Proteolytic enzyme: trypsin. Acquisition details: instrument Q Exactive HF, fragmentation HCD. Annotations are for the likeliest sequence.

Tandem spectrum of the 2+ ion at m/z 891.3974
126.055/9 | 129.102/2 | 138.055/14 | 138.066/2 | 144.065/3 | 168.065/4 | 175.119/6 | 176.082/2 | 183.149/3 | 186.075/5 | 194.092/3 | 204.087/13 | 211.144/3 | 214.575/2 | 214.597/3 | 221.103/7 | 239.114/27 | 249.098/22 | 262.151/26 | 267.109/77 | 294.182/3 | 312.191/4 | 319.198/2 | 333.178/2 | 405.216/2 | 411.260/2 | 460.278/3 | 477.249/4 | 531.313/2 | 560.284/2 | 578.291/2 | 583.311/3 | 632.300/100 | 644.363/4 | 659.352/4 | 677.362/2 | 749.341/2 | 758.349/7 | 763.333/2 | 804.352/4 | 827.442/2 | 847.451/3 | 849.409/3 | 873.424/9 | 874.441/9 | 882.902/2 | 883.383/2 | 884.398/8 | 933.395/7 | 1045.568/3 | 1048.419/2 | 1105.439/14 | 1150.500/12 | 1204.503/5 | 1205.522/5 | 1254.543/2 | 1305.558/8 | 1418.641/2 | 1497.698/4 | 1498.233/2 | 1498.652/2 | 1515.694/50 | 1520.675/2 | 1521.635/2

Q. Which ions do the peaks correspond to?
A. y1 (175.12); int. PL-CO (183.15); int. PL (211.14); a2 (239.11); b2-H2O (249.10); y2 (262.15); b2 (267.11); int. PLT-H2O (294.18); int. PLT (312.19); int. PLTV (411.26); b4 (477.25); b5-H2O (560.28); b5 (578.29); int. PLTVGD (583.31); y6 (632.30); b6-H2O (659.35); b6 (677.36); y15-H2O^2 (749.34); y15^2 (758.35); y8 (804.35); b8 (849.41); y9 (933.40); y10 (1048.42); y11 (1105.44); b11 (1150.50); y12 (1204.50); y13 (1305.56); y14 (1418.64); y15-H2O (1497.70); y15-NH3 (1498.65); y15 (1515.69)

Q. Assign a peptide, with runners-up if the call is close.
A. HEPLTVGDEGDPGTDSR (prob. 0.99)

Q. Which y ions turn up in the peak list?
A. y1, y2, y6, y8, y9, y10, y11, y12, y13, y14 and y15.